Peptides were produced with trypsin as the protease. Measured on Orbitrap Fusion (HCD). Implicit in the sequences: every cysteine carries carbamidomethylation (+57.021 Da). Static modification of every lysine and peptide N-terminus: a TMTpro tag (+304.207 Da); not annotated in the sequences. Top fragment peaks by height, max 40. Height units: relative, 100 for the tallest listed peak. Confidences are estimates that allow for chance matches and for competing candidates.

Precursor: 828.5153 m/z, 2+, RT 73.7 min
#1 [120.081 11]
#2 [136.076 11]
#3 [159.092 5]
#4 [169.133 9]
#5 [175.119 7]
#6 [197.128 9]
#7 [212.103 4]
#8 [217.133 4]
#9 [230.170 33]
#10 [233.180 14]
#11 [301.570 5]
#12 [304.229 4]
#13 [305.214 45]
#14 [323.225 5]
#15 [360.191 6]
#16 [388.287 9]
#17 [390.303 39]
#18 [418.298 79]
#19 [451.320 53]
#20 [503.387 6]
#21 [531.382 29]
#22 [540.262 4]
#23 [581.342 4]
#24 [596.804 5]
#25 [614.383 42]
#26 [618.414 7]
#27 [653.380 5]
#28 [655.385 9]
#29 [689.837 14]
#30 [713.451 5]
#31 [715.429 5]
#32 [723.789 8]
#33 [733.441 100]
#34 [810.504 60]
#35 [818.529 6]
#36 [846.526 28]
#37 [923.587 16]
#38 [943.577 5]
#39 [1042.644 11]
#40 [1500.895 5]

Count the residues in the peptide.
A total of 9 residues.

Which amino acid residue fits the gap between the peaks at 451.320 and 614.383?
Peak-to-peak difference 163.063; matches tyrosine (Y), residue mass 163.063.

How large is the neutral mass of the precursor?
1655.016 Da, calculated as (m/z − 1.00728) × 2.

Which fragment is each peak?
451.320 y(1) +K; 614.383 y(2) +Y; 713.451 y(3) +V; 810.504 y(4) +P; 923.587 y(5) +L; 418.298 b(1) +L; 531.382 b(2) +I; 618.414 b(3) +S; 733.441 b(4) +D; 846.526 b(5) +L; 943.577 b(6) +P; 1042.644 b(7) +V; 715.429 b(4)-H2O; 390.303 a(1); 503.387 a(2); 818.529 a(5); 169.133 internal-PV-CO; 197.128 internal-PV; 360.191 internal-PVY; 136.076 imm. Y; 305.214 tag ion

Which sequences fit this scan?
  LISDLPVYK (near certain, 99%)

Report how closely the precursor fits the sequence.
Computed m/z 828.5150, giving +0.3 ppm error.

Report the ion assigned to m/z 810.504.
It is y(4) at m/z 810.504: the last 4 residues (PVYK), charge 1+.

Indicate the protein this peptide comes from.
Interferon-gamma-inducible GTPase Ifgga2 protein (LOC134483037, J7PDL5), residues 247 to 255; number of other genes with the same peptide: 2.

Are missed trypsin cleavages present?
No, none.